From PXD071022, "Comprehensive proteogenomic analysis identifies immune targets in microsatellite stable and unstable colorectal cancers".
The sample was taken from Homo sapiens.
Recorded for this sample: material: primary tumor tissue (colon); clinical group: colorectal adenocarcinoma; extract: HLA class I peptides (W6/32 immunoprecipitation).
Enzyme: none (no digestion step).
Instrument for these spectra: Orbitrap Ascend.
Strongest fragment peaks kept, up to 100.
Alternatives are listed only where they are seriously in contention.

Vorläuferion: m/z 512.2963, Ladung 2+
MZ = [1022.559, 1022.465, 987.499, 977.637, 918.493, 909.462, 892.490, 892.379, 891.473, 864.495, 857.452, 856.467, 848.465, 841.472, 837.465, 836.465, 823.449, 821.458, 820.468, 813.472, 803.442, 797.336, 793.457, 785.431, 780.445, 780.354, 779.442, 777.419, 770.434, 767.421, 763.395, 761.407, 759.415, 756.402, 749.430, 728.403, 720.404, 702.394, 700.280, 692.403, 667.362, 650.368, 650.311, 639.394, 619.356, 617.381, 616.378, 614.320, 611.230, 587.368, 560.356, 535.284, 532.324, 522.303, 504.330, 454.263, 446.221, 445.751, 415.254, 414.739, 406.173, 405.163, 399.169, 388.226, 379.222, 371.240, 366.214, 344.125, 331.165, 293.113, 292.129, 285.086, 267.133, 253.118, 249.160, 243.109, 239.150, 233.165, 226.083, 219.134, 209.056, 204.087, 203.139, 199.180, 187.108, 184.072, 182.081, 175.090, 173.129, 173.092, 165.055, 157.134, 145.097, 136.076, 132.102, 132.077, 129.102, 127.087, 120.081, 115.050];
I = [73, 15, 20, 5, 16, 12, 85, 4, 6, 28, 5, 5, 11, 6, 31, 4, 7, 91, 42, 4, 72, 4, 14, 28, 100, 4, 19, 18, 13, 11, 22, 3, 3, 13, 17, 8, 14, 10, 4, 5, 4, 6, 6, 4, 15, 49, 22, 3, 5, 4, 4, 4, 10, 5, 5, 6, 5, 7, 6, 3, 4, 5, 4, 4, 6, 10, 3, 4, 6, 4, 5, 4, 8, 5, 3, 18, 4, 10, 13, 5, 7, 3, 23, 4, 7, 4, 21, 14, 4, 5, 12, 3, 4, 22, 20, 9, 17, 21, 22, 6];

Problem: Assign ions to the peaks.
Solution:
| m/z | ion |
|---|---|
| 132.102 | y_1 |
| 203.139 | y_2 |
| 532.324 | b_4 |
| 619.356 | b_5 |
| 720.404 | b_6 |
| 821.458 | b_7 |
| 892.490 | b_8 |
| 239.150 | b_2-NH3 |
| 702.394 | b_6-H2O |
| 803.442 | b_7-H2O |
| 504.330 | a_4 |
| 793.457 | a_7 |
| 864.495 | a_8 |
| 136.076 | imm. Y |

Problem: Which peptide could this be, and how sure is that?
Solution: VRYISTTAL
Match probability: 99%
Another precursor seems to contribute: AMAVRIQAY (2+), giving y_1 182.081, y_2 253.118, y_6 749.430, b_7 770.434, y_7 820.468, b_8 841.472